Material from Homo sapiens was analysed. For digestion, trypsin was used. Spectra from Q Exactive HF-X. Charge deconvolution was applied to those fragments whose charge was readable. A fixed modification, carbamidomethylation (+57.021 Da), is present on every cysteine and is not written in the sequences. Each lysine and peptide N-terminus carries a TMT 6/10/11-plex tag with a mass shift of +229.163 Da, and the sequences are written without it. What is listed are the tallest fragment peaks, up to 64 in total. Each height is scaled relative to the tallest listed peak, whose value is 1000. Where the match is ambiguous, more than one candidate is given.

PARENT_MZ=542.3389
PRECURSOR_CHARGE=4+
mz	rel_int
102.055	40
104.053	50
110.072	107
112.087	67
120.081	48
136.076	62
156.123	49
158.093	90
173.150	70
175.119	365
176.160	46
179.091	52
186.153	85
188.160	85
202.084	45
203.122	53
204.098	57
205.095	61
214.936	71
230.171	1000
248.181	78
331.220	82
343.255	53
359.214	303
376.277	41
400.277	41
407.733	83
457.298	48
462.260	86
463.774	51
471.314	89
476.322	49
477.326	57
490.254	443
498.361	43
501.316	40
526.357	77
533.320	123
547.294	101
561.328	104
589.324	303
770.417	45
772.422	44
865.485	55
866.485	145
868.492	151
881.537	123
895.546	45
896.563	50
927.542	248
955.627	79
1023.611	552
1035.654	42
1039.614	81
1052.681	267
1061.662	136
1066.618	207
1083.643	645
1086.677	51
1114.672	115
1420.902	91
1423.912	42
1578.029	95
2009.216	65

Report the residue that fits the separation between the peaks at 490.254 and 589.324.
Gap 99.070: valine (V), residue mass 99.068.

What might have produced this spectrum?
- EMVPAKPPKGLVGR (99%)

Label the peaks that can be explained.
E immonium 102.055
M immonium 104.053
R-NH3 immonium 112.087
y1-NH3 158.093
y1 175.119
intact tag 230.171
a1 331.220
b1 359.214
a2 462.260
b2 490.254
y5 501.316
int(PAK) 526.357
a3 561.328
b3 589.324
y7 955.627
y8-NH3 1035.654
y8 1052.681
a6 1086.677
b6 1114.672
y11 1578.029

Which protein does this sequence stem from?
2-hydroxyacyl-CoA lyase 2 (ILVBL, A1L0T0), residues 222 to 235.

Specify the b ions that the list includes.
b1, b2, b3 and b6.

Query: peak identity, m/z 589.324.
The identity of the m/z 589.324 peak is b3: the first 3 residues (EMV), charge 1+.